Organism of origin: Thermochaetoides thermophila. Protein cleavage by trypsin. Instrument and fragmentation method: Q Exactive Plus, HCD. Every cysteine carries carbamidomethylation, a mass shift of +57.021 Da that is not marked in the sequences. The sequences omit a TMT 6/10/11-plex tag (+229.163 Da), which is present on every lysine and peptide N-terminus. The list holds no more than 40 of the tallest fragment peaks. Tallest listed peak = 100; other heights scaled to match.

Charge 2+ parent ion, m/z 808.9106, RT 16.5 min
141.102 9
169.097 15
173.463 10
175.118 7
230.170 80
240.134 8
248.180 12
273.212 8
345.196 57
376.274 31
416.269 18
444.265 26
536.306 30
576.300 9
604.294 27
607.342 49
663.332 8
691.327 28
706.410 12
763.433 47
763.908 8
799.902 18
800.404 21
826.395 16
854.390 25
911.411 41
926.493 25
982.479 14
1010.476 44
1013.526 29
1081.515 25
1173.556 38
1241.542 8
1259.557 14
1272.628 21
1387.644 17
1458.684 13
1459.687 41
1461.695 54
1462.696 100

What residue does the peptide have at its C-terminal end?
K (lysine).

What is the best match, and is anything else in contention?
1. DVCSYGVACK (very strong)

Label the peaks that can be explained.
[(230.170, "cleaved tag"), (345.196, "b(1)"), (607.342, "y(3)"), (763.433, "y(5)"), (1010.476, "b(7)"), (911.411, "b(6)"), (1173.556, "y(8)"), (376.274, "y(1)"), (536.306, "y(2)"), (1013.526, "y(7)"), (691.327, "b(4)"), (604.294, "b(3)"), (444.265, "b(2)"), (1081.515, "b(8)"), (926.493, "y(6)"), (854.390, "b(5)"), (800.404, "prec-NH3 2+"), (1272.628, "y(9)"), (799.902, "prec-H2O 2+"), (416.269, "a(2)"), (826.395, "a(5)"), (982.479, "a(7)"), (706.410, "y(4)"), (576.300, "a(3)"), (1241.542, "b(9)"), (663.332, "a(4)")]